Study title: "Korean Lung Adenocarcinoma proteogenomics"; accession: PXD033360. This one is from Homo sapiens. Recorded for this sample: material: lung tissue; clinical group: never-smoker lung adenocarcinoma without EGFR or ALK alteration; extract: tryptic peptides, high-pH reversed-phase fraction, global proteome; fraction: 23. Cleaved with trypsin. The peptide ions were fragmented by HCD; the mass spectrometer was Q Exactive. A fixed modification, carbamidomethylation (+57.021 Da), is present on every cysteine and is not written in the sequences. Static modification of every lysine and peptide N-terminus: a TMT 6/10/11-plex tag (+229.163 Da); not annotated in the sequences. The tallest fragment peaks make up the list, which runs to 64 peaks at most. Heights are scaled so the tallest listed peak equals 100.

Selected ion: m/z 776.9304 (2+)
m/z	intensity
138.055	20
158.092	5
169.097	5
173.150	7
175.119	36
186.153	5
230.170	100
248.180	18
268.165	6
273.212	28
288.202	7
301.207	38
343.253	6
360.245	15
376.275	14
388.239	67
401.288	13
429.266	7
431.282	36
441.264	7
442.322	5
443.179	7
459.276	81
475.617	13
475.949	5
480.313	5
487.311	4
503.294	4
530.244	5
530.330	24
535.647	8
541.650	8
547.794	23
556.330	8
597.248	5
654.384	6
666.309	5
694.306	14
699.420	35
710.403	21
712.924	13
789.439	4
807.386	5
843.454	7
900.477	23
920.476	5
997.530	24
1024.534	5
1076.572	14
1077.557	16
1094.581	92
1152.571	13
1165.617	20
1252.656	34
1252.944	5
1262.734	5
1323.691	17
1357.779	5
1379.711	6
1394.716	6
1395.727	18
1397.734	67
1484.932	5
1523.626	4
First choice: ASAPPGPSEELLR (99%)
Modified residues: only the fixed ones; Theoretical neutral mass: 1551.8460 Da; Mass error: +0.2 ppm; Matched intensity: 68%; Cleavages seen: 10 of 12; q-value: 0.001; Protein: EMILIN-1 (EMILIN1, Q9Y6C2); Location: 280-292; Termini: one end was not made by the enzyme; Residues whose order the peaks leave open: P7-E9
Ions assigned: 175.119 [y1], 288.202 [y2], 401.288 [y3], 530.330 [y4], 843.454 [y7], 900.477 [y8], 997.530 [y9], 1094.581 [y10], 547.794 [y10^2], 1165.617 [y11], 1252.656 [y12], 301.207 [b1], 388.239 [b2], 459.276 [b3], 556.330 [b4], 710.403 [b6], 1152.571 [b10], 158.092 [y1-NH3], 1076.572 [y10-H2O], 1077.557 [y10-NH3], 441.264 [b3-H2O], 789.439 [b7-H2O], 273.212 [a1], 360.245 [a2], 431.282 [a3], 169.097 [AP internal], 443.179 [PSEE internal], 597.248 [PGPSEE internal], 230.170 [whole tag]